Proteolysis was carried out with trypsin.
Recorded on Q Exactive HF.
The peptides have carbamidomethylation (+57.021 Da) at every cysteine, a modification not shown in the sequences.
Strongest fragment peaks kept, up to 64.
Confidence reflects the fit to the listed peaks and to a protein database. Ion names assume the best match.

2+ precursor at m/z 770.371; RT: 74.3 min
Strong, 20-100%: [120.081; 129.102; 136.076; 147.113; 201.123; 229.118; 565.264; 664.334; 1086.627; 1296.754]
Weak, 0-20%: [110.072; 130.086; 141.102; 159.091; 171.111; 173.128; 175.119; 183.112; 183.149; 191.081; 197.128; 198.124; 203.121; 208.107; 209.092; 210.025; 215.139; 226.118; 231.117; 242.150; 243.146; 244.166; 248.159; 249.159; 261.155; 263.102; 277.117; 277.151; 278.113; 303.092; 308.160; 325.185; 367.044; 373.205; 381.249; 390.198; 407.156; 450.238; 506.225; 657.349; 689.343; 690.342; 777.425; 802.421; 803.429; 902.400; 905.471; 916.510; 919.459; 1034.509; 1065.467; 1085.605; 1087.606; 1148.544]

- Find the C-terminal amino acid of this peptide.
  Lysine (K)

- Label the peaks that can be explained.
  147.113  y1 +K
248.159  y2 +T
450.238  y4 +AM
565.264  y5 +D
664.334  y6 +V
777.425  y7 +I
905.471  y8 +Q
1034.509  y9 +E
1148.544  y10 +N
229.118  b2 +DL
506.225  b4 +YN
129.102  y1-H2O
130.086  y1-NH3
201.123  a2
407.156  int(YNE)
136.076  imm. Y

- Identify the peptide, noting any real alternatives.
  DLYNEQIVDAMTK, probability 99%